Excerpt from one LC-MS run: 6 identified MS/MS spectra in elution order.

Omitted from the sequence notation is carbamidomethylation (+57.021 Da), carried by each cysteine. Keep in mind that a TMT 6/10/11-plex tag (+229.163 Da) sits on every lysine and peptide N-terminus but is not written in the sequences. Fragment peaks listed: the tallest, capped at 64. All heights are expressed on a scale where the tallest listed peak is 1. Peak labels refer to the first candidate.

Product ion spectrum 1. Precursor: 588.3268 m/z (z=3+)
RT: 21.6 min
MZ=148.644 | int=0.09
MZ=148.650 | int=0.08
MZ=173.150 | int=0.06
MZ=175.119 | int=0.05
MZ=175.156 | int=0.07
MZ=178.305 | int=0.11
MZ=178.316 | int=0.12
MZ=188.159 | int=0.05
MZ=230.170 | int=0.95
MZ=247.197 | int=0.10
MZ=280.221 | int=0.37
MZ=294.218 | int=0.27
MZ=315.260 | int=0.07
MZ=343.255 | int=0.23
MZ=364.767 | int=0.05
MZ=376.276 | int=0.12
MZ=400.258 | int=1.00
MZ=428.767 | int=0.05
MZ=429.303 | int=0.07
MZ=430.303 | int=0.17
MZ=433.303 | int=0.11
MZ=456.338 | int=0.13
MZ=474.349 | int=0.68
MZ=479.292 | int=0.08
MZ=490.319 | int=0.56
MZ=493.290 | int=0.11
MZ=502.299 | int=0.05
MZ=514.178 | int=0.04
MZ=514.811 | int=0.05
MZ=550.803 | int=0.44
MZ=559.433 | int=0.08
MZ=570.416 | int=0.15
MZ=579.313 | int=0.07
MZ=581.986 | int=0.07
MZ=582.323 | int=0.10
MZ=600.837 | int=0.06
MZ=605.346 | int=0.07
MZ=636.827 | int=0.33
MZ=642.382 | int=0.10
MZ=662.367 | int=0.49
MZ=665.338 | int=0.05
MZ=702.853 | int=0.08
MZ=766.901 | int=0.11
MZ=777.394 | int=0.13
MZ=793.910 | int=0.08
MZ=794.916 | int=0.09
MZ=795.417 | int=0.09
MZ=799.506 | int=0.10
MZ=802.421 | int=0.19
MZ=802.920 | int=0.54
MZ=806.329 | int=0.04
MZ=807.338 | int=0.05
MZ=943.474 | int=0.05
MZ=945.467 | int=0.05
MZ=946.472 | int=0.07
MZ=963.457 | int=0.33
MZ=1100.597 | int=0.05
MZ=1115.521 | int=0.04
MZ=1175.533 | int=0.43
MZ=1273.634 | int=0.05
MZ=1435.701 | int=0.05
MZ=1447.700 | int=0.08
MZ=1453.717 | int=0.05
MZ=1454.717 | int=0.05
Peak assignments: {"376.28": "y(1)", "490.32": "y(3)", "605.35": "y(4)", "662.37": "y(5)", "777.39": "y(6)", "963.46": "y(8)", "1175.53": "y(10)", "294.22": "b(1)²⁺", "799.51": "b(3)", "400.26": "b(3)²⁺", "428.77": "b(4)²⁺", "493.29": "b(5)²⁺", "1100.60": "b(6)", "550.80": "b(6)²⁺", "579.31": "b(7)²⁺", "636.83": "b(8)²⁺", "665.34": "b(9)²⁺", "559.43": "a(1)", "581.99": "parent-H2O³⁺", "514.18": "internal PDGED", "230.17": "intact tag", "582.32": "parent-H2O³⁺+i"}
Top candidate: KPDGEDGDGGK selected as M+1, 99%
Modified residues: only the fixed ones
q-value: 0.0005
Neutral mass: 1761.959 Da (M+1 peak)
Residues the ladder does not order: P2-D3

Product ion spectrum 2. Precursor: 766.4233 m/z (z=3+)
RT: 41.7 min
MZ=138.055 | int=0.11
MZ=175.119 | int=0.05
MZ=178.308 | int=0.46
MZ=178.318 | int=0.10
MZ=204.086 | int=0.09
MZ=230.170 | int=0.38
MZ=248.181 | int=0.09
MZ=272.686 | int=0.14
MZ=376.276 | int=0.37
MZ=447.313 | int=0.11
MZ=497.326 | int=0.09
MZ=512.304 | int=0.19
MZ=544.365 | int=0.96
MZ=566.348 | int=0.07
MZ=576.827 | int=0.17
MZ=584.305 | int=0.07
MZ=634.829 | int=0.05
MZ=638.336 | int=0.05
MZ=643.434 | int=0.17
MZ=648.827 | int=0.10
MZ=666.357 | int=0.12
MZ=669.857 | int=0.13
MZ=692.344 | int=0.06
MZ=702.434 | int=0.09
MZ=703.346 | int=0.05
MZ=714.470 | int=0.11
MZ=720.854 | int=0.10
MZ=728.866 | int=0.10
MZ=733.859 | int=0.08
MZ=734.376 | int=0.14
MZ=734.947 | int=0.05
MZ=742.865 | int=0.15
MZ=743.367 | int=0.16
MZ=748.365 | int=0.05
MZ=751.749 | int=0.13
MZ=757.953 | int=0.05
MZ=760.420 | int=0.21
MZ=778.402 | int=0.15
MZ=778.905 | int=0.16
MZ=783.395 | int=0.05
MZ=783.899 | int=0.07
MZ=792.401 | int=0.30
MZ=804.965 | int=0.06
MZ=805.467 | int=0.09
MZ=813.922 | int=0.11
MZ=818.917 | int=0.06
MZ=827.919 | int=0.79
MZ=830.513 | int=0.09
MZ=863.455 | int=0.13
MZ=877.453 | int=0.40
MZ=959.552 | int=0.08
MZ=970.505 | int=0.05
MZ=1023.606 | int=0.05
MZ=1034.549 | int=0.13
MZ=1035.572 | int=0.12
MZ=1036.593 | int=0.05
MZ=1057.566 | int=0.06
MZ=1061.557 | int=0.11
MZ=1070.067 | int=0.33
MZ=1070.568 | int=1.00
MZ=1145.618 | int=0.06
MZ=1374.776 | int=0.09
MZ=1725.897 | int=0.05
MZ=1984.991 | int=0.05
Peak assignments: {"376.28": "y(1)", "447.31": "y(2)", "544.37": "y(3)", "272.69": "y(3)²⁺", "643.43": "y(4)", "714.47": "y(5)", "576.83": "y(9)²⁺", "669.86": "y(11)²⁺", "734.38": "y(12)²⁺", "830.51": "b(3)", "959.55": "b(4)", "1145.62": "b(6)", "648.83": "b(7)²⁺", "692.34": "b(8)²⁺", "742.87": "b(9)²⁺", "792.40": "b(10)²⁺", "827.92": "b(11)²⁺", "877.45": "b(12)²⁺", "733.86": "b(9)-H2O²⁺", "783.40": "b(10)-H2O²⁺", "818.92": "b(11)-H2O²⁺", "760.42": "parent-H2O³⁺", "230.17": "intact tag", "743.37": "b(9)²⁺+i", "783.90": "b(10)-H2O²⁺+i"}
Top candidate: NKEEGEESTVAVPAK, carrying a sodium ion in place of a proton (+21.982 Da) at an undetermined site, 90%
Neutral mass: 2296.248 Da

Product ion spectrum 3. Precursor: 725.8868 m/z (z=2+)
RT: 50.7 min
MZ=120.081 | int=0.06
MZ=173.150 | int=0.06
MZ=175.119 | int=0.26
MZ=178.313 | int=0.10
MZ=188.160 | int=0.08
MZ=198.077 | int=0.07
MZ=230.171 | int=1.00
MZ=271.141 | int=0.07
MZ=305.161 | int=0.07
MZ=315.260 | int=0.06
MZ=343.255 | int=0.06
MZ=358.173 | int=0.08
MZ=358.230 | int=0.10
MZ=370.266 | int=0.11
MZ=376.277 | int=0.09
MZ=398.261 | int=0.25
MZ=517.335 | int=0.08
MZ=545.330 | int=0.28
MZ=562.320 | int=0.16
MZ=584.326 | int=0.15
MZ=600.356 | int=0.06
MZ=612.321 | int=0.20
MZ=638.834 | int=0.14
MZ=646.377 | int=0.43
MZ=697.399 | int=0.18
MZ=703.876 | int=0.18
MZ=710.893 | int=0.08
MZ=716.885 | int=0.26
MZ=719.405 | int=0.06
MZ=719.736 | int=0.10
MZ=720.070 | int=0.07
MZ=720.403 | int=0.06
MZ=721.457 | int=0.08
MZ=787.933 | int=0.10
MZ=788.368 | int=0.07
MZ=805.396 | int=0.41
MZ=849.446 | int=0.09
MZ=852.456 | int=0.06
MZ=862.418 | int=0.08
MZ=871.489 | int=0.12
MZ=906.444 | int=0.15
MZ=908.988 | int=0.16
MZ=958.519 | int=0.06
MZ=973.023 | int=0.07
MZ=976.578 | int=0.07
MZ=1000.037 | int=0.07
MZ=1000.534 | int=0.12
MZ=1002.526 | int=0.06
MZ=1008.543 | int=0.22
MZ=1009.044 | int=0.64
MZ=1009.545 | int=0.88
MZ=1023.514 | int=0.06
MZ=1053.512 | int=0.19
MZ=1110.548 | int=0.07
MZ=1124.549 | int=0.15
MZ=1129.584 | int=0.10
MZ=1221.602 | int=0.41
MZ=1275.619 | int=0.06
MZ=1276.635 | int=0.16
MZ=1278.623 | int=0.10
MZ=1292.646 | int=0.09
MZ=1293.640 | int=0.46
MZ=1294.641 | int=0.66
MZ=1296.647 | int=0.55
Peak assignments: {"175.12": "y(1)", "805.40": "y(7)", "906.44": "y(8)", "1053.51": "y(9)", "1124.55": "y(10)", "398.26": "b(2)", "545.33": "b(3)", "646.38": "b(4)", "871.49": "b(6)", "958.52": "b(7)", "1129.58": "b(9)", "305.16": "y(2)-NH3", "788.37": "y(7)-NH3", "370.27": "a(2)", "517.34": "a(3)", "716.89": "parent-H2O²⁺", "120.08": "imm F", "230.17": "intact tag"}
Top candidate: PAFTPQSGNFR, 99%
Modified residues: only the fixed ones
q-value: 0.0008
Neutral mass: 1449.759 Da
Residues the ladder does not order: P5-Q6, G8-N9

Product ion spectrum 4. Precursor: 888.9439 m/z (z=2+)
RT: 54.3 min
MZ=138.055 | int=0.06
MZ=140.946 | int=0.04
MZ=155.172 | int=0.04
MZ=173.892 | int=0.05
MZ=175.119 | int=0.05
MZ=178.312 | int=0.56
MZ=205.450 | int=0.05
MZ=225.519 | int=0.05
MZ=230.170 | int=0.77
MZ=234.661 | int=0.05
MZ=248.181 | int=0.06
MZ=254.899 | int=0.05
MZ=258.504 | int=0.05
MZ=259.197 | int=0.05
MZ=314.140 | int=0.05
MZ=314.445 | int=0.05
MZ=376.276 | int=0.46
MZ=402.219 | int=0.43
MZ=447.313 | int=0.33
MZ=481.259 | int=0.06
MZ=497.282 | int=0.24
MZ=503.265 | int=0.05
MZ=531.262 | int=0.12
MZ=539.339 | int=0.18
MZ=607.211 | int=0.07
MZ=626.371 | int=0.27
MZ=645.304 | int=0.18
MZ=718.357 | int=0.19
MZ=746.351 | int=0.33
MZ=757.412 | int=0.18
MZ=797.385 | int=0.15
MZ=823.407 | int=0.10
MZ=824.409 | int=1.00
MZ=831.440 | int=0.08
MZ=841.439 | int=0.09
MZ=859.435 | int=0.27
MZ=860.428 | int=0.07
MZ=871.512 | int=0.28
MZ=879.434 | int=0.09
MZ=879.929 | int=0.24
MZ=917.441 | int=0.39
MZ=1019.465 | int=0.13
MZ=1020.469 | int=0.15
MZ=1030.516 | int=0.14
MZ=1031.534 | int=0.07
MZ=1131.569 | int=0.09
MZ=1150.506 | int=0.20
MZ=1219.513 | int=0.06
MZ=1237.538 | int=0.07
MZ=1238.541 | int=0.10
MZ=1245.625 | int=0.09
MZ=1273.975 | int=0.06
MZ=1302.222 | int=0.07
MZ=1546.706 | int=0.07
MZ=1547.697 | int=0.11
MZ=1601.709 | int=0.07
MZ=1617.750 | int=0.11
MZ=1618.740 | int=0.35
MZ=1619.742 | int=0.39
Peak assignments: {"376.28": "y(1)", "539.34": "y(2)", "626.37": "y(3)", "757.41": "y(4)", "917.44": "y(5)", "1131.57": "y(7)", "1245.63": "y(8)", "402.22": "b(2)", "531.26": "b(3)", "645.30": "b(4)", "746.35": "b(5)", "859.44": "b(6)", "1019.47": "b(7)", "1150.51": "b(8)", "1237.54": "b(9)", "259.20": "a(1)", "503.27": "a(3)", "718.36": "a(5)", "831.44": "a(6)", "879.43": "parent-H2O²⁺", "879.93": "parent-NH3²⁺", "230.17": "intact tag", "1020.47": "b(7)+i", "1238.54": "b(9)+i"}
Top candidate: GDENTICMSYK selected as M+1, 99%
Modified residues: only the fixed ones
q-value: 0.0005
Neutral mass: 1775.873 Da (M+1 peak)
Residues the ladder does not order: G1-D2

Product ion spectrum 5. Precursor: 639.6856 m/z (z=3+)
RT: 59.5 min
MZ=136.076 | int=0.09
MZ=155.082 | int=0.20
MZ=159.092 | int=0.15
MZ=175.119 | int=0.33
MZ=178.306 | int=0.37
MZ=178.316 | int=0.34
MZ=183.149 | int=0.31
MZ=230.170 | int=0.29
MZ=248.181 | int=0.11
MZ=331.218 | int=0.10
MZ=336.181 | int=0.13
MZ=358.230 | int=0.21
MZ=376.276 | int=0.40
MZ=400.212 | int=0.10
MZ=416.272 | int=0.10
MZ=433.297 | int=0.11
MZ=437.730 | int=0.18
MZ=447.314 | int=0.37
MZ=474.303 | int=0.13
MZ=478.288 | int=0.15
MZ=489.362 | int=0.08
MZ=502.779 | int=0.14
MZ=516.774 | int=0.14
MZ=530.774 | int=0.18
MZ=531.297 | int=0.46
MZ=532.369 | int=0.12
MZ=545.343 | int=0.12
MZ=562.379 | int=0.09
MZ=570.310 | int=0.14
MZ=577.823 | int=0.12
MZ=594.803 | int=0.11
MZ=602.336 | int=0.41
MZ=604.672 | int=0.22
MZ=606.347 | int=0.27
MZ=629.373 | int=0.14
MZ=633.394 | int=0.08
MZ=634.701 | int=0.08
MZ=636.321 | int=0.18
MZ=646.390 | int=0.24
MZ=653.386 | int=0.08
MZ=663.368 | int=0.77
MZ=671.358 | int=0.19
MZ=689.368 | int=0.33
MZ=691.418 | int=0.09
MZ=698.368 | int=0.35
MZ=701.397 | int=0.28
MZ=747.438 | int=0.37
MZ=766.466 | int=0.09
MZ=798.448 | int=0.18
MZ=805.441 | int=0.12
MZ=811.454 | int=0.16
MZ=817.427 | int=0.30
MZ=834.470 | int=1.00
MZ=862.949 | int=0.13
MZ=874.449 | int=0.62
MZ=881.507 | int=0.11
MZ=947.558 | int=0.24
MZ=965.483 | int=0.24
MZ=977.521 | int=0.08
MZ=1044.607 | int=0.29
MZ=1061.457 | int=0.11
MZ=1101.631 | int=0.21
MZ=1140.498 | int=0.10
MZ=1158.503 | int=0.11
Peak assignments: {"376.28": "y(1)", "447.31": "y(2)", "633.39": "y(3)", "805.44": "y(5)", "977.52": "y(7)", "358.23": "b(1)", "570.31": "b(3)", "698.37": "b(4)", "811.45": "b(5)", "159.09": "imm W", "230.17": "intact tag"}
Top candidate: QPDQLQTADGWAK selected as M+1, 90%
Modified residues: only the fixed ones
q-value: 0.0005
Neutral mass: 1916.035 Da (M+1 peak)
Residues the ladder does not order: P2-D3, T7-A8, D9-G10

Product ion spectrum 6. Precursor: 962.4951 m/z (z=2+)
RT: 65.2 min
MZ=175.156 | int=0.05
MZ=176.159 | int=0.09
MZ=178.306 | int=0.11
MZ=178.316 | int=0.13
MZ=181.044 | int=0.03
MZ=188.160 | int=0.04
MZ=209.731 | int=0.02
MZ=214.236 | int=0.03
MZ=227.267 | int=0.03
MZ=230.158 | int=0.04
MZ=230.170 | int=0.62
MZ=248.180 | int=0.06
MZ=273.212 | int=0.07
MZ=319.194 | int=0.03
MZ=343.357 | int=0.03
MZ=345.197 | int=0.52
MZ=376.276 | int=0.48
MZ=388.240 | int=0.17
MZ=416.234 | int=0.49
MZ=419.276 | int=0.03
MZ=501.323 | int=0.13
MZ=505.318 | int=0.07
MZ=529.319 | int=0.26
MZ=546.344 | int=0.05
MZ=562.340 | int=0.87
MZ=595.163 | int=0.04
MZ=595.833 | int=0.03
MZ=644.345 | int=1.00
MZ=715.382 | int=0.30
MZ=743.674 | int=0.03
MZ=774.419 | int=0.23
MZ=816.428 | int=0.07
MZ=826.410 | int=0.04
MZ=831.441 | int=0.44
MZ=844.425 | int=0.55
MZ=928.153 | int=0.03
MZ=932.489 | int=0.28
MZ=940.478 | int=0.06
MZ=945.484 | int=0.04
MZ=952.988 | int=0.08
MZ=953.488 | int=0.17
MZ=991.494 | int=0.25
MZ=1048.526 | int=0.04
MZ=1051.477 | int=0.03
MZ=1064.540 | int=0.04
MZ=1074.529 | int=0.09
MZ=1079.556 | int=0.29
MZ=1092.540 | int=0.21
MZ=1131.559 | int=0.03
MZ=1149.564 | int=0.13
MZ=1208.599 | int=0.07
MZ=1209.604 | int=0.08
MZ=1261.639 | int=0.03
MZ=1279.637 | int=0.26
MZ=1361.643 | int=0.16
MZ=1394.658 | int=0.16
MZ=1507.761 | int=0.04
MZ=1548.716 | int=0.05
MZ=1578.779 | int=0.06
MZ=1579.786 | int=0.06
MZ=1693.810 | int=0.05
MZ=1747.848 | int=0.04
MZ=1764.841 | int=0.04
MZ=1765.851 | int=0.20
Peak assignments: {"376.28": "y(1)", "505.32": "y(2)", "562.34": "y(3)", "774.42": "y(5)", "831.44": "y(6)", "932.49": "y(7)", "1079.56": "y(8)", "1208.60": "y(9)", "1279.64": "y(10)", "1394.66": "y(11)", "1507.76": "y(12)", "1578.78": "y(13)", "345.20": "b(1)", "416.23": "b(2)", "529.32": "b(3)", "644.35": "b(4)", "715.38": "b(5)", "844.43": "b(6)", "991.49": "b(7)", "1092.54": "b(8)", "1149.56": "b(9)", "1361.64": "b(11)", "826.41": "b(6)-H2O", "1074.53": "b(8)-H2O", "1131.56": "b(9)-H2O", "388.24": "a(2)", "501.32": "a(3)", "816.43": "a(6)", "1064.54": "a(8)", "952.99": "parent-H2O²⁺", "230.17": "intact tag", "953.49": "parent-H2O²⁺+i", "1209.60": "y(9)+i", "1579.79": "y(13)+i"}
Top candidate: DAIDAEFTGPDGEK selected as M+1, 99%
Modified residues: only the fixed ones
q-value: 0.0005
Neutral mass: 1922.976 Da (M+1 peak)
Residues the ladder does not order: P10-D11

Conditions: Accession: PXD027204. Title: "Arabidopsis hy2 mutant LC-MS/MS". The sample was taken from Arabidopsis thaliana. Sample conditions: strain: Col-4; material: seedlings; genotype: wild type; medium: half-strength Murashige and Skoog, 1% sucrose, agar; fraction: 5. The proteins underwent trypsin digestion. Which instrument and fragmentation? Orbitrap Fusion Lumos and HCD.